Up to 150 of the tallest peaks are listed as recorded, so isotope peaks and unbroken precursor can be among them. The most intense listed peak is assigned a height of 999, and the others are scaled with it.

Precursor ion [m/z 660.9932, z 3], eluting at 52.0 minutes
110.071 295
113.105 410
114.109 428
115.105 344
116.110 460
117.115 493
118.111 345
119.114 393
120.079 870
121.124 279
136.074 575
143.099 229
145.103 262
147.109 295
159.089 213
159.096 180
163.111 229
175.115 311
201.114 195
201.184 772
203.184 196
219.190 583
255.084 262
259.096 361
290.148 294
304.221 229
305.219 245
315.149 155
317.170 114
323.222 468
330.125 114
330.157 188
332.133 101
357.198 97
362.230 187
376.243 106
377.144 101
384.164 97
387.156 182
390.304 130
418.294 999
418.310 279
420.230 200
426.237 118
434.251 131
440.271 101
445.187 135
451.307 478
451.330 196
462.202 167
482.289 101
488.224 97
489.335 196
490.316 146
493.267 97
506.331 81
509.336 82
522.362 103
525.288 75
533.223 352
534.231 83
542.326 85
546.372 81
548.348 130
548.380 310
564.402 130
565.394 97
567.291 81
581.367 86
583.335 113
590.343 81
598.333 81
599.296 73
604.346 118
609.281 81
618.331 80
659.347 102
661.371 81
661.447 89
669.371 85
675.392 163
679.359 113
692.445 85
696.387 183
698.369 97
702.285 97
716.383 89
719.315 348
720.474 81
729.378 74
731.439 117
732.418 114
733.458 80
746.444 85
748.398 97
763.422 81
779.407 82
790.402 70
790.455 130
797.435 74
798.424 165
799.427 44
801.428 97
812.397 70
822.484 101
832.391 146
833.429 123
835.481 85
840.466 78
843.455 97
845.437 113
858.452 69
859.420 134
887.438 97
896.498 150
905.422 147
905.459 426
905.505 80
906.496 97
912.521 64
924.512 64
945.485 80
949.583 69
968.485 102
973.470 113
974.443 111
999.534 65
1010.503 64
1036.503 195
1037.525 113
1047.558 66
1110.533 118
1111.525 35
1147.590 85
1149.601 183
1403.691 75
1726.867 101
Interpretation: (+304.21)-LADADDMLLWAGDDR
Confidence in the match: 0.99
Explained intensity: 30%
Cleavages seen: 10 of 14
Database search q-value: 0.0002
Species: Arachis hypogaea
Precursor neutral mass: 1979.958 Da
Stretches of unproven order: D3-A4, G12-D13, D14-R15
Ions assigned: reporter (113.105); reporter (114.109); reporter (115.105); reporter (116.110); reporter (117.115); reporter (118.111); reporter (119.114); imm. W (159.089); y2 (290.148); int(WAG) (315.149); y3-H2O (387.156); a1 (390.304); b1 (418.294); y4 (462.202); b2 (489.335); y5 (533.223); y5 13C (534.231); b4 (675.392); y6-NH3 (702.285); y6 (719.315); y7 (832.391); b6-H2O (887.438); b6 (905.459); y8 (945.485); b7 (1036.503); b8 (1149.601)

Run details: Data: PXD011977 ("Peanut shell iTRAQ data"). Species of origin: Arachis hypogaea. The sample: run type: fraction series; material: shell; extract: high-pH reversed-phase peptide fraction; itraq channels: mixed treatment conditions. The sample was digested using trypsin. Acquisition instrument: TripleTOF 5600.